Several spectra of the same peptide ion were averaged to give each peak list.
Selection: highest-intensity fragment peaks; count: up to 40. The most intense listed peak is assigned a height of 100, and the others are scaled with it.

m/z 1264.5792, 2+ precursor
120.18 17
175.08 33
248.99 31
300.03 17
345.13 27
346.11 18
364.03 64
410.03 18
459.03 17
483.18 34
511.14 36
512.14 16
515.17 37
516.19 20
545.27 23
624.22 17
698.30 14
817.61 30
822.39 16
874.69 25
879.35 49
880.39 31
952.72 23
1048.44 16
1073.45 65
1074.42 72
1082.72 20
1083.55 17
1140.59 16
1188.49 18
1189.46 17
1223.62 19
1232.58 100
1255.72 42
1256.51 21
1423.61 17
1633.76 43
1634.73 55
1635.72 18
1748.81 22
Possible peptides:
1) TM(ox)DFLGVN(deam)PNSFDGHGNYSLGLR, moderate
2) TM(ox)DFLGVNPN(deam)SFDGHGNYSLGLR, very weak
3) TM(ox)DFLGVNPNSFDGHGN(deam)YSLGLR, very weak
Localization is not certain.
Identified fragments (first sequence): 120.18 Imm-F; 175.08 y1; 248.99 b2; 345.13 y3; 364.03 b3; 483.18 a4; 511.14 b4; 512.14 b4 iso1; 545.27 y5; 624.22 b5; 817.61 y15++; 822.39 y7; 874.69 y16++; 879.35 y8; 880.39 y8 iso1; 952.72 y18++; 1073.45 y10; 1140.59 y21++; 1188.49 y11; 1255.72 prec-H2O++; 1633.76 y15; 1748.81 y16

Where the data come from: The sample material stems from Zea mays. Fragmentation mode: HCD. Low-resolution MS/MS; allow 0.5 m/z on fragment masses.